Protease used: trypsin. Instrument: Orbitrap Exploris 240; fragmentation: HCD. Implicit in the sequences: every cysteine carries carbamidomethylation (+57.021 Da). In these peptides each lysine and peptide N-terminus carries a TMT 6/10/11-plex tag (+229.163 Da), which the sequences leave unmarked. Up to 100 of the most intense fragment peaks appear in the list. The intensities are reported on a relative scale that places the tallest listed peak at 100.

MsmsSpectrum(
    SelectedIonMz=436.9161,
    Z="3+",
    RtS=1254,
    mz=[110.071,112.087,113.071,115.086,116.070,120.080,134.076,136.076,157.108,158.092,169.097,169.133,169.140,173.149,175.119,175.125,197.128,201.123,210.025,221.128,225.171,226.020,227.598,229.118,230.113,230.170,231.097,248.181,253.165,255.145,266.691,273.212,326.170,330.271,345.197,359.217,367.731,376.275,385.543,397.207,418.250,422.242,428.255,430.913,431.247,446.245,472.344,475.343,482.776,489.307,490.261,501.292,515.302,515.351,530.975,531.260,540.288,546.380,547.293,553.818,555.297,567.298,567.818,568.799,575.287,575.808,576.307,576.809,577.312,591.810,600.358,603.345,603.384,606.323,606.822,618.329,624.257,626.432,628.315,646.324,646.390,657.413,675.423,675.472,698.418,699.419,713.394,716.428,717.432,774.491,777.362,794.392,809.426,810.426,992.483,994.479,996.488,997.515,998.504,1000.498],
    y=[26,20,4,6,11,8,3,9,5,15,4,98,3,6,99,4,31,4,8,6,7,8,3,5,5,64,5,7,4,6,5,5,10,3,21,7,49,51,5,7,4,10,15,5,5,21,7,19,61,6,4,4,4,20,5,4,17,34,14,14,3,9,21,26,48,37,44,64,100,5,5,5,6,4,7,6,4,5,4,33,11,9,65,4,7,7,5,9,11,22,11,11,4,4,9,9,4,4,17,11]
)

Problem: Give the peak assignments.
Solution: y1 +R 175.119, y2^2 +K 266.691, y4^2 +AM 367.731, y6^2 +TE 482.776, b1 +D 345.197, b2 +T 446.245, b3 +E 575.287, b4 +A 646.324, b5 +M 777.362, b6^2 +K 567.818, y1-H2O 157.108, y1-NH3 158.092, y2-NH3 515.351, y3-NH3 646.390, y4-NH3 717.432, y4-NH3^2 359.217, b4-H2O 628.315, a2 418.250, a3 547.293, a4 618.329, p-H2O^3 430.913, imm R-NH3 112.087, whole tag 230.170, p-H2O^3+i 431.247

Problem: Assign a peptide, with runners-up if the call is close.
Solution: DTEAMKR
Chance of being right: 99%
Lower-ranked matches: none found

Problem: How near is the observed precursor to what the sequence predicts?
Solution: The m/z calculates to 436.9164, so the error is -0.6 ppm.

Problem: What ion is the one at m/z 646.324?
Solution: Identity of m/z 646.324: b4 - the first 4 residues (DTEA), charge 1+.